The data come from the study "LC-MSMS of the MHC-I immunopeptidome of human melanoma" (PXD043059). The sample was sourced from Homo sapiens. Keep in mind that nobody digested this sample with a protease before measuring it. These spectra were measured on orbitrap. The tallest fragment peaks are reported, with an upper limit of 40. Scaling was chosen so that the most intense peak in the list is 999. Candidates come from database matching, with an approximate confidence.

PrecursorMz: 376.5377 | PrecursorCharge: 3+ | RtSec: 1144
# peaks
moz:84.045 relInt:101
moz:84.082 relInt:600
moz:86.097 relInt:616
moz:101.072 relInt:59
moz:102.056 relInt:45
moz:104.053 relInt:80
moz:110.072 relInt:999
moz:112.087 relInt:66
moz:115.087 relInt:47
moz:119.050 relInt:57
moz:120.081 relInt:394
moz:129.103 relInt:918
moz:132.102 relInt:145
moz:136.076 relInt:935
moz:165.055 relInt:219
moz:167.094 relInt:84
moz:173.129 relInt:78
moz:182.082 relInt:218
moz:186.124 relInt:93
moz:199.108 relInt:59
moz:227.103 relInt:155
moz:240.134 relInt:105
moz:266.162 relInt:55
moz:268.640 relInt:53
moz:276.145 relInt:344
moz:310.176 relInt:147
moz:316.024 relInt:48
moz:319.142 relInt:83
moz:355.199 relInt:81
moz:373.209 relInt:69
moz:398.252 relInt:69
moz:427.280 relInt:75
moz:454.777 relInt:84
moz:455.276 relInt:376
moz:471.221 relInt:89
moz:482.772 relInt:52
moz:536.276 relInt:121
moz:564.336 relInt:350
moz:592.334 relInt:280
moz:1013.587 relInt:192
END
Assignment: RLQGHPEKY
Conf.: 99%
Not ruled out: n/a
Modifications: none | Formula: C50H78N16O14 | Cleavages seen: 5 of 8 | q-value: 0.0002 | Protein: CASP8-associated protein 2 (CASP8AP2, Q9UKL3) | Species: Homo sapiens | Order not fixed by the main ion series: R1-Q3, P6-E7
Peak identities: 84.05 [Imm-E-H2O] | 84.08 [Imm-K-NH3] | 86.10 [Imm-L/I] | 101.07 [Imm-Q] | 102.06 [Imm-E] | 110.07 [Imm-H] | 112.09 [Imm-R-NH3] | 136.08 [Imm-Y] | 182.08 [y1] | 199.11 [PE-CO internal] | 227.10 [PE internal] | 268.64 [y4++] | 310.18 [y2] | 355.20 [PEK internal] | 398.25 [b3] | 427.28 [a4] | 455.28 [b4] | 536.28 [y4] | 564.34 [a5] | 592.33 [b5]